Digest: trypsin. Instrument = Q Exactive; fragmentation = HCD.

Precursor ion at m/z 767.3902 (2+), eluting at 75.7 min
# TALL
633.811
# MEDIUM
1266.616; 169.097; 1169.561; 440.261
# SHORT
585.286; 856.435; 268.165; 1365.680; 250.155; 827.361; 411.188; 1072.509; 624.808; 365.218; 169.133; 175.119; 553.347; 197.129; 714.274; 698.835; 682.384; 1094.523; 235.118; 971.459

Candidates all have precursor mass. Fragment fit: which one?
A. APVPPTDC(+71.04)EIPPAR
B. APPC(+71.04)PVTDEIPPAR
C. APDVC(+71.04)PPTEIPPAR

A fits best.

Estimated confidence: fairly confident
Fragment matches: 169.097 b2, 169.133 int(PV-28), 175.119 y1, 197.129 int(PV), 250.155 b3-18, 268.165 b3, 365.218 b4, 411.188 int(PPTD), 440.261 y4, 553.347 y5, 585.286 y10^2+, 624.808 y11-18^2+, 633.811 y11^2+, 682.384 y6, 714.274 int(PPTDC(+71.04)E), 856.435 y7, 971.459 y8, 1072.509 y9, 1094.523 b10, 1169.561 y10, 1266.616 y11, 1365.680 y12